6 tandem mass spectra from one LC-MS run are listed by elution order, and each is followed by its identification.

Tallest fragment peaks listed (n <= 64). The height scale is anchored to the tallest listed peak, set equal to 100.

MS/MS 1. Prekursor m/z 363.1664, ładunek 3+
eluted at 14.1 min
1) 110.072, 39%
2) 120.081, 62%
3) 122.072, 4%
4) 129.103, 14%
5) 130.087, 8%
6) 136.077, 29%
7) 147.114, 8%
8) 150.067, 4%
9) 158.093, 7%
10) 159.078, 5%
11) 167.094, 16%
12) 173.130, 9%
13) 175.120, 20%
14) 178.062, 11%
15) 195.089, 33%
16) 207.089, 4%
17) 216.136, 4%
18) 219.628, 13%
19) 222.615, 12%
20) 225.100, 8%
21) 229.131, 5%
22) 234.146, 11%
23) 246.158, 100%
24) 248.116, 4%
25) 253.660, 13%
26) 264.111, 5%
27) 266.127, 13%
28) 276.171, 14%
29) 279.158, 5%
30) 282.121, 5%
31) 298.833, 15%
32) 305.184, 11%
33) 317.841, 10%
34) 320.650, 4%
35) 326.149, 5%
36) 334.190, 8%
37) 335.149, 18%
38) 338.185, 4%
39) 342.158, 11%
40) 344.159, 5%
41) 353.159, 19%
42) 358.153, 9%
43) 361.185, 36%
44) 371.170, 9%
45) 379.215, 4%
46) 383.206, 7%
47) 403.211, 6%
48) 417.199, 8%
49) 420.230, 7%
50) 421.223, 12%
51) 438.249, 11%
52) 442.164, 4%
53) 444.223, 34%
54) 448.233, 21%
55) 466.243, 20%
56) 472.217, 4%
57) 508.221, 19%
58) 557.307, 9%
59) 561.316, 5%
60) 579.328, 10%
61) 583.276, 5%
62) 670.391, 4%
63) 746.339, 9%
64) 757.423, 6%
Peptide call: FGHYYDASK
Reliability: 0.99
Explained peaks: 110.072: imm H, 120.081: imm F, 129.103: y1-H2O, 130.087: y1-NH3, 136.077: imm Y, 147.114: y1, 216.136: y2-H2O, 234.146: y2, 305.184: y3, 342.158: b3, 358.153: int GHY, 442.164: int YYD, 583.276: y5, 746.339: y6
Probably co-isolated: AGHSLLM[+15.9949]DAR (3+, m/z 362.85): 175.120: y1, 246.158: y2, 266.127: b3, 353.159: b4, 361.185: y3, 466.243: b5, 508.221: y4, 579.328: b6

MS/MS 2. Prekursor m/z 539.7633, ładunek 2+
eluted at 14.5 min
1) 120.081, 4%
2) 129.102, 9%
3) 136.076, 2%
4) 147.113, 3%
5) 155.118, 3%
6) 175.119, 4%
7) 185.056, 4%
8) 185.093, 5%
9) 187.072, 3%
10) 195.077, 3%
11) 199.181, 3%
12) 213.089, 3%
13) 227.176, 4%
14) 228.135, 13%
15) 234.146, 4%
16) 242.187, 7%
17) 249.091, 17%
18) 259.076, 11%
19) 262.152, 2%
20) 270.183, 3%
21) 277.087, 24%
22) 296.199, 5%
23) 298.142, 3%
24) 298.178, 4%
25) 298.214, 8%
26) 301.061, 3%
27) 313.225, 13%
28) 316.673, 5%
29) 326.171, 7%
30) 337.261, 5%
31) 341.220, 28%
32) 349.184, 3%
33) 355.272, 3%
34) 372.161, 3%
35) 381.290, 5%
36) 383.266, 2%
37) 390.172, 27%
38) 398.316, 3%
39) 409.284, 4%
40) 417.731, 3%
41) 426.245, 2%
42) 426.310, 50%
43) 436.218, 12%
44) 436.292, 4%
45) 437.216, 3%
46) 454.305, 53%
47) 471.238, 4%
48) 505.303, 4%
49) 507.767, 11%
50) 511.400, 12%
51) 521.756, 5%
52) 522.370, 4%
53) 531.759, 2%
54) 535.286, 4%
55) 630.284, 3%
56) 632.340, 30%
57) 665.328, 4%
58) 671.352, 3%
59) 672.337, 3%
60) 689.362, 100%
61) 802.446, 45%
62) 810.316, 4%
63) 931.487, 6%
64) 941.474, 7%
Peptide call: M[+15.9949]EIGPVSSSR
Reliability: 0.99
Explained peaks: 175.119: y1, 213.089: b2-CH4SO, 249.091: a2, 259.076: b2-H2O, 262.152: y2, 277.087: b2, 316.673: y6(2+), 326.171: b3-CH4SO, 349.184: y3, 372.161: b3-H2O, 390.172: b3, 436.218: y4, 507.767: precursor-CH4SO(2+), 535.286: y5, 632.340: y6, 671.352: y7-H2O, 672.337: y7-NH3, 689.362: y7, 802.446: y8, 931.487: y9

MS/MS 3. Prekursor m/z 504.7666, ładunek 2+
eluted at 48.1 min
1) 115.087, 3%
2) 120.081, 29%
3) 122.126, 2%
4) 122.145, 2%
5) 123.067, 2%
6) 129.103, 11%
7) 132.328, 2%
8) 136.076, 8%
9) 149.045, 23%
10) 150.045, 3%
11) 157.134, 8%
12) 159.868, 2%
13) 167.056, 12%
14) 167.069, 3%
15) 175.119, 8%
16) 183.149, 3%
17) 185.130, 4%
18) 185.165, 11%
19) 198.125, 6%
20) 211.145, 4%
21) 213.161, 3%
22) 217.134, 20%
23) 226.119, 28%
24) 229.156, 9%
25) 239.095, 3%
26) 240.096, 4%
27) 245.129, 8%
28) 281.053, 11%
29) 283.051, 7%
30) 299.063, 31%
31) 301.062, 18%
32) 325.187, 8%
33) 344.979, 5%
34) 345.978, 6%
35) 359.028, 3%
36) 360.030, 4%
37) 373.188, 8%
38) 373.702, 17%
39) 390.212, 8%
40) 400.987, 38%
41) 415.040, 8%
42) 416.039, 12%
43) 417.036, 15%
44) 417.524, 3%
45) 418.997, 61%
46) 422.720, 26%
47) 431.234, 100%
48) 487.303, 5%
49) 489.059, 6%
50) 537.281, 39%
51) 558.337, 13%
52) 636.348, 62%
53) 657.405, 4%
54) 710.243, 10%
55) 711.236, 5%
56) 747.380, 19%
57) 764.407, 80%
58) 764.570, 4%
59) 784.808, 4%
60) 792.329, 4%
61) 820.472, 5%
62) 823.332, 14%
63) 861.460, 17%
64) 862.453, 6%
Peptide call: FPQVFNTR
Reliability: 0.99
Explained peaks: 120.081: imm F, 175.119: y1, 198.125: int PQ-CO, 217.134: a2, 226.119: int PQ, 245.129: b2, 325.187: int PQV, 373.188: b3, 373.702: y6-H2O(2+), 390.212: y3, 422.720: y7-NH3(2+), 431.234: y7(2+), 537.281: y4, 636.348: y5, 747.380: y6-NH3, 764.407: y6, 861.460: y7

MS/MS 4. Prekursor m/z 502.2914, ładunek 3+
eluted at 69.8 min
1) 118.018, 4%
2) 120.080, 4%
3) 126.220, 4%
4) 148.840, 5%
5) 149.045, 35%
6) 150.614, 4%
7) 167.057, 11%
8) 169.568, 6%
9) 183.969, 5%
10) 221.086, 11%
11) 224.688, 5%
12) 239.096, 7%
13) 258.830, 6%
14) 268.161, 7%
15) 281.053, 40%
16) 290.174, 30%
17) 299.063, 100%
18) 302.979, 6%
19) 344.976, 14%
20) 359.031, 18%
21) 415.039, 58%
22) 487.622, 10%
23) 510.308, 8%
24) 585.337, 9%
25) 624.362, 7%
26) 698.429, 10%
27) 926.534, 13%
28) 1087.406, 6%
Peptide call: TRIDVLLDTFRR
Reliability: 0.90
Explained peaks: 120.080: imm F, 290.174: y4(2+), 510.308: y8(2+), 585.337: b5, 624.362: y10(2+), 698.429: b6, 926.534: b8

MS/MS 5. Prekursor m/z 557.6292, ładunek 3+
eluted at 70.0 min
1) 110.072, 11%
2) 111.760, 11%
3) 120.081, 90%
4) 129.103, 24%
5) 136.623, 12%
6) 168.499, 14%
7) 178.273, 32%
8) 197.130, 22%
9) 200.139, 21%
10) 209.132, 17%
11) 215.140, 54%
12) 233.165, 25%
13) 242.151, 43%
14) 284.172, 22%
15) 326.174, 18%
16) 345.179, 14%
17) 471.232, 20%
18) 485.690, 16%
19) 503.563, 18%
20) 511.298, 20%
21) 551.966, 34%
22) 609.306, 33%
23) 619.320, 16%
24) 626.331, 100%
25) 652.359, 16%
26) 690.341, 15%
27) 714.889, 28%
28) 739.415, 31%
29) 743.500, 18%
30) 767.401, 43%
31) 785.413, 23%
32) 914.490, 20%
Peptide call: EIAKLDDFLDLNHK
Reliability: 0.90
Explained peaks: 110.072: imm H, 120.081: imm F, 129.103: y1-H2O, 200.139: int AK, 215.140: a2, 284.172: y2, 511.298: y4, 551.966: precursor-NH3(3+), 609.306: y5-NH3, 626.331: y5, 652.359: b6-H2O, 714.889: y12(2+), 739.415: y6, 767.401: b7-H2O, 785.413: b7

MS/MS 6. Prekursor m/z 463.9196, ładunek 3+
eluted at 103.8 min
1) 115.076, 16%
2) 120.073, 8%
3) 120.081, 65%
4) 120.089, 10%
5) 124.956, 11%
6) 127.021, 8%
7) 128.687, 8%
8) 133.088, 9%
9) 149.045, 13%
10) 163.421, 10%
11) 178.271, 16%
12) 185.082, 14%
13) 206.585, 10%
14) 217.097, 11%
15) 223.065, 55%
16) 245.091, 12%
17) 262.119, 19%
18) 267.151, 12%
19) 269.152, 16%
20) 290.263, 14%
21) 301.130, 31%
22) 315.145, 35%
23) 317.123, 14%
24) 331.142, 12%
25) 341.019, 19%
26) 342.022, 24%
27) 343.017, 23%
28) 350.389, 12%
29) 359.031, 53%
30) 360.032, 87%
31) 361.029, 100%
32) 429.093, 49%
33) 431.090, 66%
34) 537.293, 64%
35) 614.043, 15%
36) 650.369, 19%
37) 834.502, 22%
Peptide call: FNFFALLPHQR
Reliability: 0.90
Explained peaks: 120.081: imm F, 245.091: b2-NH3, 262.119: b2, 269.152: y4(2+), 537.293: y4, 650.369: y5, 834.502: y7

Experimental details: Origin (species): Homo sapiens. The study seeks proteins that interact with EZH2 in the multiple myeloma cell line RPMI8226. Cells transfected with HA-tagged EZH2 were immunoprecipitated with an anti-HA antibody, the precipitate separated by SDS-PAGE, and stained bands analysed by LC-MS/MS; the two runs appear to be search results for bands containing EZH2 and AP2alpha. Conditions of this sample: strain: RPMI8226; material: myeloma cell line immunoprecipitate; genotype: transfected with HA-EZH2 plasmid; treatment: anti-HA immunoprecipitation (bait HA-EZH2); extract: anti-HA immunoprecipitate, SDS-PAGE gel band, trypsin digest. Proteins were subjected to digestion with trypsin. Fragmentation by HCD; spectra measured on LTQ Orbitrap.